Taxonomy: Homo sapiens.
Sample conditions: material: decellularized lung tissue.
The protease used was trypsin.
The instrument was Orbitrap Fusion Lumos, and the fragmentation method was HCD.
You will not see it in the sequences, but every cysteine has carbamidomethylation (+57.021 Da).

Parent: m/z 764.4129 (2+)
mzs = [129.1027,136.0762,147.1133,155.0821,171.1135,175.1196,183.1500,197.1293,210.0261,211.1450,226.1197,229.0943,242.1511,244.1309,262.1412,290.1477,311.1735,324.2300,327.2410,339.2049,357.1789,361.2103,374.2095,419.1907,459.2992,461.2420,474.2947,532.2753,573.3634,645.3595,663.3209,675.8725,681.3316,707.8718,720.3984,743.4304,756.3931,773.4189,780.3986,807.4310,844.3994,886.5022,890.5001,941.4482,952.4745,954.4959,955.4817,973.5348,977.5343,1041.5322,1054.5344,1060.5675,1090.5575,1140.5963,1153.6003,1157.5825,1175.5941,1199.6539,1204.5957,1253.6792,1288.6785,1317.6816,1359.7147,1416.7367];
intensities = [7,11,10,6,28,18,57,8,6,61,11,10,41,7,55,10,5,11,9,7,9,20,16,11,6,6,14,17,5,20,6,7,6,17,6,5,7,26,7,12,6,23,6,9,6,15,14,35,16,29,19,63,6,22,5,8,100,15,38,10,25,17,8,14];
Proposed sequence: IPLYSFSM(ox)VLVDK
Confidence: firm, 99%
Competing matches: none close
Elemental formula: C72H114N14O20S
Theoretical neutral mass: 1526.8055 Da
Precursor mass error: +3.8 ppm
Matched intensity: 45%
Cleavages seen: 12 of 12
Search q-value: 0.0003
Species: Homo sapiens
Observed mass: 1526.811 Da
Stretches of unproven order: none
Marked peaks: 129.1027: y1-H2O, 136.0762: Imm-Y, 147.1133: y1, 183.1500: a2, 211.1450: b2, 244.1309: y2-H2O, 262.1412: y2, 324.2300: b3, 361.2103: y3, 374.2095: int PLY, 461.2420: int PLYS, 474.2947: y4, 573.3634: y5, 675.8725: y12-CH4SO²⁺, 707.8718: y12²⁺, 720.3984: y6, 743.4304: y7-CH4SO, 807.4310: y7, 890.5001: y8-CH4SO, 954.4959: y8, 977.5343: y9-CH4SO, 1041.5322: y9, 1054.5344: b9, 1140.5963: y10-CH4SO, 1204.5957: y10, 1253.6792: y11-CH4SO, 1317.6816: y11